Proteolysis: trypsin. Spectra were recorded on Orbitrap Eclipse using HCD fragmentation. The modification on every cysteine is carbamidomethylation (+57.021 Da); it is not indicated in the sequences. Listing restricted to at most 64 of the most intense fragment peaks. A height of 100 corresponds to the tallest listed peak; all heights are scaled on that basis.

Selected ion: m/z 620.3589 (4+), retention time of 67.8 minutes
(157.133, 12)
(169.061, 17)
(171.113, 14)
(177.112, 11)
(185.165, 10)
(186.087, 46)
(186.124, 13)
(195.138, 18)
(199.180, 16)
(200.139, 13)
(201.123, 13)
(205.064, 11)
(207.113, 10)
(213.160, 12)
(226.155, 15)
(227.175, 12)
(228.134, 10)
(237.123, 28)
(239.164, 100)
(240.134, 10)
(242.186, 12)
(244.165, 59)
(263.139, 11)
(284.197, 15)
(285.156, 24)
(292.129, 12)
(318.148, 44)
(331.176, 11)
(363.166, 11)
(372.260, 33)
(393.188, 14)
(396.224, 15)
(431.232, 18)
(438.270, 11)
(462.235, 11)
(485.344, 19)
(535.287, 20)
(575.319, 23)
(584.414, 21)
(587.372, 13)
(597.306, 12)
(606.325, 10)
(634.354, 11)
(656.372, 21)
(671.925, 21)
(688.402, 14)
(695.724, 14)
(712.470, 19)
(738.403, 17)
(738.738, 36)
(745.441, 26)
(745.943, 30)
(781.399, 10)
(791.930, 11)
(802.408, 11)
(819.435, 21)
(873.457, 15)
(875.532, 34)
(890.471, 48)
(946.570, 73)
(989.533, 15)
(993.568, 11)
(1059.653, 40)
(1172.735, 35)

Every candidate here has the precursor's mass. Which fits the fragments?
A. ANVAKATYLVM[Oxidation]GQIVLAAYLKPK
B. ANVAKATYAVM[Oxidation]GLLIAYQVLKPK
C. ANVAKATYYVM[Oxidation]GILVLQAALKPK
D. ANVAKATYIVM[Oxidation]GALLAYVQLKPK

ANVAKATYAVM[Oxidation]GLLIAYQVLKPK, choice B.

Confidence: 99%
Peak identities: 244.165 y2 | 372.260 y3 | 485.344 y4 | 584.414 y5 | 712.470 y6 | 875.532 y7 | 438.270 y7 2+ | 946.570 y8 | 1059.653 y9 | 1172.735 y10 | 671.925 y12 2+ | 745.441 y13 2+ | 186.087 b2 | 285.156 b3 | 656.372 b7 | 819.435 b8 | 890.471 b9 | 989.533 b10 | 597.306 b12 2+ | 226.155 y2-H2O | 284.197 y5-NH3 2+ | 169.061 b2-NH3 | 802.408 b8-NH3 | 171.113 VA internal | 185.165 VL-CO internal | 199.180 LL-CO internal | 200.139 AK internal | 205.064 M[Oxidation]G internal | 213.160 VL internal | 227.175 LL internal | 228.134 QV internal | 242.186 LK internal | 292.129 YQ internal | 318.148 AVM[Oxidation] internal | 363.166 AYQ internal | 431.232 M[Oxidation]GLL internal | 462.235 AYQV internal | 745.943 y13 2+ isotope